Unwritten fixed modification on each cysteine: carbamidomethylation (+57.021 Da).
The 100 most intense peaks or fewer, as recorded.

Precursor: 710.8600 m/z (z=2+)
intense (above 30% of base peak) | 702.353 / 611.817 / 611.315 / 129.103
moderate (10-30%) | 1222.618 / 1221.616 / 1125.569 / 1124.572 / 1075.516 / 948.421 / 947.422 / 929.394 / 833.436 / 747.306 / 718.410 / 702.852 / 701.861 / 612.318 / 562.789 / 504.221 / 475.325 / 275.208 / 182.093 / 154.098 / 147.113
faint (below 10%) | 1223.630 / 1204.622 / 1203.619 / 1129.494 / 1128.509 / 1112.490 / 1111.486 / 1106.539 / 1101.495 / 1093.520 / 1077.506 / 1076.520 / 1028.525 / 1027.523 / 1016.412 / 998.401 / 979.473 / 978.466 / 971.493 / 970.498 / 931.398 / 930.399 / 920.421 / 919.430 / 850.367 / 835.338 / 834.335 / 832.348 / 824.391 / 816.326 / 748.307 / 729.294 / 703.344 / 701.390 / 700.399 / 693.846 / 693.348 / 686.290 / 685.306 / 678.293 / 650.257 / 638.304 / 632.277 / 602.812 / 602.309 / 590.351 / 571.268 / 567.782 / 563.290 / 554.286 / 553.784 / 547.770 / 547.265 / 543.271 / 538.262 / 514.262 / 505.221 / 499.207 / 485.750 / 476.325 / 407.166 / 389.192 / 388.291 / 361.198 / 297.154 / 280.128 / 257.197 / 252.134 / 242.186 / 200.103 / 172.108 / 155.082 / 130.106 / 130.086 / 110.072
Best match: QAPPGHDQDSLKK - confident, 99%
Calculated mass: 1419.7106 Da
Precursor error: -3.7 ppm
From protein: Golgi-associated PDZ and coiled-coil motif-containing protein (GOPC, Q9HD26)
Protein positions: 267-279
Precursor neutral mass: 1419.705 Da
Stretches of unproven order: Q1-A2
Marked peaks:
147.113  y1
275.208  y2
388.291  y3
475.325  y4
590.351  y5
718.410  y6
833.436  y7
970.498  y8
485.750  y8(2+)
1027.523  y9
514.262  y9(2+)
1124.572  y10
562.789  y10(2+)
1221.616  y11
611.315  y11(2+)
200.103  b2
297.154  b3
129.103  y1-18
130.086  y1-17
257.197  y2-18
700.399  y6-18
701.390  y6-17
553.784  y10-18(2+)
1203.619  y11-18
602.309  y11-18(2+)
182.093  b2-18
280.128  b3-17
571.268  b6-17
685.306  b7-18
686.290  b7-17
1016.412  b10-17
1128.509  b11-18
1129.494  b11-17
172.108  a2
701.861  precursor-18(2+)
702.353  precursor-17(2+)
155.082  internal PG
242.186  internal LK
252.134  internal PPG
389.192  internal PPGH
407.166  internal PGHD
504.221  internal PPGHD
632.277  internal PPGHDQ
650.257  internal PGHDQD
110.072  H immonium
130.106  y1-18 isotope
476.325  y4 isotope
505.221  internal PPGHD isotope
563.290  y10(2+) isotope
602.812  y11-18(2+) isotope
611.817  y11(2+) isotope
612.318  y11(2+) 2nd isotope
702.852  precursor-17(2+) isotope
1028.525  y9 isotope
1125.569  y10 isotope
1204.622  y11-18 isotope
1222.618  y11 isotope
1223.630  y11 2nd isotope

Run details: Source organism: Homo sapiens. Dissociation method: HCD.